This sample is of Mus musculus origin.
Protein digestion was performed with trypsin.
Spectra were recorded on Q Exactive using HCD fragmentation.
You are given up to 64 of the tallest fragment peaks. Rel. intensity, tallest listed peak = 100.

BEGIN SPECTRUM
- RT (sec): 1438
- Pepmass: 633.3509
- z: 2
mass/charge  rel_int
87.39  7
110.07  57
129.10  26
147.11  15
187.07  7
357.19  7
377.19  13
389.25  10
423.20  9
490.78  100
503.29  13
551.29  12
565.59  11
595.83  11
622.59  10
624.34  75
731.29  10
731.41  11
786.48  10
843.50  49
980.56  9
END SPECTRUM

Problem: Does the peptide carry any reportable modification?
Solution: Yes. Modification list: a diglycine remnant of ubiquitin on K10.

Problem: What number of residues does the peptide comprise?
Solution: It contains 11 residues.

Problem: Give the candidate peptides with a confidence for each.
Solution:
#1 EGVHGGLINK(+114.04)K (0.99)

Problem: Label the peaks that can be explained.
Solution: y1 at 147.11 | y2 at 389.25 | y3 at 503.29 | y6 at 786.48 | y7 at 843.50 | y8 at 980.56 | y8²⁺ at 490.78 | b2 at 187.07 | b4 at 423.20 | y1-H2O at 129.10 | b10-H2O²⁺ at 551.29 | prec-H2O²⁺ at 624.34 | int(NK(+114.04)) at 357.19 | immonium H at 110.07

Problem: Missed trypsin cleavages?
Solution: Count: 0.

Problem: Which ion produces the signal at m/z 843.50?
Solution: The peak at m/z 843.50 is assigned to y7, which represents the last 7 residues (GGLINKK), charge 1+.